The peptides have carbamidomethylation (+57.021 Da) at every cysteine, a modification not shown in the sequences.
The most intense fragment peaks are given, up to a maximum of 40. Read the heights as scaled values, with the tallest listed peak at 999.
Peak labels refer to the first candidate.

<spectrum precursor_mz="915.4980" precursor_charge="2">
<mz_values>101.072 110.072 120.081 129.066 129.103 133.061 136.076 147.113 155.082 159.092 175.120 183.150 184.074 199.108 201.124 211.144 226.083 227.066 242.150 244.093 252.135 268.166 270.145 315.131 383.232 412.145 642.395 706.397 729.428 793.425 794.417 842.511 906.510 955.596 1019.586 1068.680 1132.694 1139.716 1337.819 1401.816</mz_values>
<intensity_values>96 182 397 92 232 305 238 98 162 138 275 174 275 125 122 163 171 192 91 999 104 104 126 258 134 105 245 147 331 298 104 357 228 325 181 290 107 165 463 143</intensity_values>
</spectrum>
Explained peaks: 175.120 y(1), 706.397 y(6), 793.425 y(7), 906.510 y(8), 1019.586 y(9), 1401.816 y(13), 244.093 b(2), 315.131 b(3), 642.395 y(6)-CH4SO, 729.428 y(7)-CH4SO, 842.511 y(8)-CH4SO, 955.596 y(9)-CH4SO, 1068.680 y(10)-CH4SO, 1139.716 y(11)-CH4SO, 1337.819 y(13)-CH4SO, 226.083 b(2)-H2O, 227.066 b(2)-NH3, 412.145 b(4)-NH3, 252.135 int PTA-H2O, 270.145 int PTA, 383.232 int PTAL, 101.072 Imm-Q
Best match: DQANPTALLLSGTM(ox)LLR
Posterior probability: 0.99
Modified residues: oxidation on M14
Formula: C78H136N22O26S
Error: +5.3 ppm
Bonds covered: 8 of 16
Stretches of unproven order: D1-Q2, P5-L8, G12-L16

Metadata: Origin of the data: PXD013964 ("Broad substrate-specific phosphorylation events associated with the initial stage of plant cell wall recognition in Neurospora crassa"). The sample under study is from Neurospora crassa. Conditions of this sample: strain: FGSC 2489; genotype: wild type; medium: Vogel's salts, pre-grown on 2% sucrose; treatment: D-galacturonic acid + L-rhamnose; dose: 1 mM each; time: 2 minute. The protease used was trypsin. These spectra were measured on Q Exactive.